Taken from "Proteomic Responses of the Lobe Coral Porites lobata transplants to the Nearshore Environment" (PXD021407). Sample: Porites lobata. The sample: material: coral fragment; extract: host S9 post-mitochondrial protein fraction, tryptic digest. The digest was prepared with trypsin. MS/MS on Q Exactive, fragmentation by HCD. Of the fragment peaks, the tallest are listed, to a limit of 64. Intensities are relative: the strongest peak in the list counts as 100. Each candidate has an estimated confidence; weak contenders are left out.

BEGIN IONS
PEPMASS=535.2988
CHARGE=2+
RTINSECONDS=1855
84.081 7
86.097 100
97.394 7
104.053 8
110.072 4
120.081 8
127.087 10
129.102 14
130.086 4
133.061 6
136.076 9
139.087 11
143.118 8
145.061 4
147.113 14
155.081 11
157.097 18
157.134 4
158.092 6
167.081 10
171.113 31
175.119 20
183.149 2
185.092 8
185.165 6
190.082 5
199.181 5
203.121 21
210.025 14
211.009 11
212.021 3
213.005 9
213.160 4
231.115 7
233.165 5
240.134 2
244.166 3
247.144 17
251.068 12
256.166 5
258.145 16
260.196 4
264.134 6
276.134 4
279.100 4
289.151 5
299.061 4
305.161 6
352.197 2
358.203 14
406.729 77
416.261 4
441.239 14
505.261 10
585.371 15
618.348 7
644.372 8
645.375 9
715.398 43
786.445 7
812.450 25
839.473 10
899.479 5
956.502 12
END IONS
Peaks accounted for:
  84.081 imm. K-17
  86.097 imm. L/I
  129.102 y1-18
  130.086 y1-17
  143.118 a2
  145.061 int. GS
  147.113 y1
  157.097 int. SP-28
  167.081 int. SP-18
  171.113 b2
  185.092 int. SP
  240.134 b3-18
  258.145 b3
  358.203 y6(2+)
  406.729 y7(2+)
  441.239 y8-18(2+)
  505.261 y4
  618.348 y5
  715.398 y6
  812.450 y7
  899.479 y8
  956.502 y9
Peptide call: IGSPPITQEK
Match confidence: very strong, 99%
Mods: none; Monoisotopic mass: 1068.5815 Da; Precursor error: +1.4 ppm; Cleavages seen: 7 of 9; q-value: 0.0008; Observed mass: 1068.583 Da; Order taken from the database: T7-E9